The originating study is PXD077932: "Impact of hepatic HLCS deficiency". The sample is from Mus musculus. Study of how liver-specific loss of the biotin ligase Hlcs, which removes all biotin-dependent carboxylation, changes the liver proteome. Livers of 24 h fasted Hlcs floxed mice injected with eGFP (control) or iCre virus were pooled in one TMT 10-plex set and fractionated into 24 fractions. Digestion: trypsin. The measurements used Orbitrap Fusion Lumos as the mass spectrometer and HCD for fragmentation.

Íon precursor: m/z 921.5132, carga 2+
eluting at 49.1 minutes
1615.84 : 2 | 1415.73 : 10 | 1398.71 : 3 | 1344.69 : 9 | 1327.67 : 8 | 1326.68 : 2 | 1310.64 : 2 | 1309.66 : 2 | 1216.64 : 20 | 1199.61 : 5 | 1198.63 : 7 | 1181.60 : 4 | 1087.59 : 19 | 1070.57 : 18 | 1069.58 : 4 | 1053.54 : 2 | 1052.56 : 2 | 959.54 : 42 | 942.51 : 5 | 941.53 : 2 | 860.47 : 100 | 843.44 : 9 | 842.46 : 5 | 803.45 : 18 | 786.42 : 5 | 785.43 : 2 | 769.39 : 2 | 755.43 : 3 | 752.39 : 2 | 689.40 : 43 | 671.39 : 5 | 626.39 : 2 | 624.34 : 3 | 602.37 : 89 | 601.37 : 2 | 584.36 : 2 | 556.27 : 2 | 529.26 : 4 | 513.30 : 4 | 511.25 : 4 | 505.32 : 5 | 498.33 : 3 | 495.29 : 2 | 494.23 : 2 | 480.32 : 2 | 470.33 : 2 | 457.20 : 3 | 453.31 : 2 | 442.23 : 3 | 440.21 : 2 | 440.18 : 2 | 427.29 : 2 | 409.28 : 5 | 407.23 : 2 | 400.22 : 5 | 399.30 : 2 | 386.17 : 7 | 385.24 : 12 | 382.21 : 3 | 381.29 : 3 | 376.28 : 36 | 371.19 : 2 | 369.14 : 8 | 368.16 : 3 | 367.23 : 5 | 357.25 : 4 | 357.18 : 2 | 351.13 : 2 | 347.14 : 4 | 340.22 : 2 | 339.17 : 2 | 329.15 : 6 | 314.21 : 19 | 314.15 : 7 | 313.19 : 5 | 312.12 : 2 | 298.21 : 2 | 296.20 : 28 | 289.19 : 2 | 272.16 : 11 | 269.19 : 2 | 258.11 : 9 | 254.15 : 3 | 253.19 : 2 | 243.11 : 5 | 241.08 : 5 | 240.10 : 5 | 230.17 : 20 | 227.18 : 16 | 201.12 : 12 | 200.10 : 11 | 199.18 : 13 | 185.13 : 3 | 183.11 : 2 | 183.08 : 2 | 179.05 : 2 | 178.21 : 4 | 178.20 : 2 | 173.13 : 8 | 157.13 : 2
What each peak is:
- 376.28: y1
- 505.32: y2
- 602.37: y3
- 689.40: y4
- 803.45: y5
- 860.47: y6
- 959.54: y7
- 1087.59: y8
- 1216.64: y9
- 1344.69: y10
- 1415.73: y11
- 1615.84: y13
- 227.18: b2
- 314.21: b3
- 427.29: b4
- 498.33: b5
- 626.39: b6
- 755.43: b7
- 584.36: y3-H2O
- 671.39: y4-H2O
- 785.43: y5-H2O
- 786.42: y5-NH3
- 842.46: y6-H2O
- 843.44: y6-NH3
- 941.53: y7-H2O
- 942.51: y7-NH3
- 1069.58: y8-H2O
- 1070.57: y8-NH3
- 1198.63: y9-H2O
- 1199.61: y9-NH3
- 1326.68: y10-H2O
- 1327.67: y10-NH3
- 1398.71: y11-NH3
- 296.20: b3-H2O
- 409.28: b4-H2O
- 480.32: b5-H2O
- 199.18: a2
- 399.30: a4
- 470.33: a5
- 157.13: internal LA-CO
- 173.13: internal LS-CO
- 183.11: internal LS-H2O
- 185.13: internal LA
- 200.10: internal AQ
- 201.12: internal LS
- 240.10: internal QE-H2O
- 254.15: internal SLA-H2O
- 258.11: internal QE
- 272.16: internal SLA
- 313.19: internal LAQ
- 329.15: internal AQE
- 339.17: internal EQV-H2O
- 357.18: internal EQV
- 368.16: internal QEQ-H2O
- 385.24: internal LSLA
- 386.17: internal QEQ
- 400.22: internal SLAQ
- 442.23: internal LAQE
- 457.20: internal AQEQ
- 230.17: intact tag
Candidate sequences:
1. ILSLAQEQVGNSPEK[TMT6plex] [secure, 99%]
Calculated monoisotopic mass: 1841.0097 Da | Cleavages seen: 13 of 14 | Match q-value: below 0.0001 | Stretches of unproven order: none